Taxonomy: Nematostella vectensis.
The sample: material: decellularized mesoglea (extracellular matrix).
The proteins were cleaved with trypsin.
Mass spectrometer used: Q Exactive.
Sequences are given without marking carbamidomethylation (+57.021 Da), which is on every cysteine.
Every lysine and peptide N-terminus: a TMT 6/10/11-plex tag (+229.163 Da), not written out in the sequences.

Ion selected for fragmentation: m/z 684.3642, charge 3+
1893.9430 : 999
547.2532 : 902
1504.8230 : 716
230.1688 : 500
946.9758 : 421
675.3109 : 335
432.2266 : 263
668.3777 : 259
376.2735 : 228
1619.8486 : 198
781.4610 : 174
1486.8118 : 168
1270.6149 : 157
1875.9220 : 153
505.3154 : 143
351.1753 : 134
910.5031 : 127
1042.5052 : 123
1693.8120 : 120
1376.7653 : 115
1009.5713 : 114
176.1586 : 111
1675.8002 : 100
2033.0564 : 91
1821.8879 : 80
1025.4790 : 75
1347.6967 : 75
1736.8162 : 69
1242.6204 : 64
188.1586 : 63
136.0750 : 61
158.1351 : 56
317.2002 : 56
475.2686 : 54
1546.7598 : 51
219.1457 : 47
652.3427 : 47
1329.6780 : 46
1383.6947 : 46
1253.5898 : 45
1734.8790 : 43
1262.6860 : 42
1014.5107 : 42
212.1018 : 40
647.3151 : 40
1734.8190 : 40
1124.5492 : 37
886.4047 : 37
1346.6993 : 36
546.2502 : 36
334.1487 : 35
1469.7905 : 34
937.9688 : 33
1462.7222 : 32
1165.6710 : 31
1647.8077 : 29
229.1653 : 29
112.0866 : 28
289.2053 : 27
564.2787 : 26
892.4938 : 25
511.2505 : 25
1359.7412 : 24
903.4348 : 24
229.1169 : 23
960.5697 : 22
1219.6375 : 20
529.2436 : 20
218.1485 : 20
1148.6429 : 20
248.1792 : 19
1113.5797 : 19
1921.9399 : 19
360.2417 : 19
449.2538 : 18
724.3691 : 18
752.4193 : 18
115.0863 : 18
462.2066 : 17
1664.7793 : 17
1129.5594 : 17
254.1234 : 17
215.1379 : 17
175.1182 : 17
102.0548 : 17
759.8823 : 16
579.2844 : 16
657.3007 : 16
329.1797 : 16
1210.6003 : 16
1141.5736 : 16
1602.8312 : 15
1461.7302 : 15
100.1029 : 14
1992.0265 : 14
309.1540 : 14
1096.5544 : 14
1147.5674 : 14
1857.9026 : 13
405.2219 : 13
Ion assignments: {"102.0548": "imm. E", "112.0866": "imm. R-NH3", "136.0750": "imm. Y", "212.1018": "internal-PN", "229.1169": "internal-VE", "230.1688": "tag ion", "289.2053": "a1", "317.2002": "b1", "376.2735": "y1", "432.2266": "b2", "505.3154": "y2", "529.2436": "b3-H2O", "547.2532": "b3", "647.3151": "a4", "657.3007": "b4-H2O", "668.3777": "y3", "675.3109": "b4", "781.4610": "y4", "886.4047": "b6", "892.4938": "y5-H2O", "910.5031": "y5", "1009.5713": "y6", "1014.5107": "a7", "1025.4790": "b7-NH3", "1042.5052": "b7", "1113.5797": "a8", "1124.5492": "b8-NH3", "1141.5736": "b8", "1148.6429": "y7-NH3", "1165.6710": "y7", "1242.6204": "a9", "1253.5898": "b9-NH3", "1262.6860": "y8-NH3", "1270.6149": "b9", "1359.7412": "y9-NH3", "1376.7653": "y9", "1383.6947": "b10", "1486.8118": "y10-H2O", "1504.8230": "y10", "1546.7598": "b11", "1602.8312": "y11-NH3", "1619.8486": "y11", "1647.8077": "a12", "1675.8002": "b12", "1734.8790": "y12"}
Likeliest peptide: SDDQPNRVEIYEK, secure, 99%
PTMs: only the fixed ones
Formula: C83[13C]8H145N21[15N]2O30
Mass error: -1.4 ppm
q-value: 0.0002
Species: Nematostella vectensis
Stretches of unproven order: P5-N6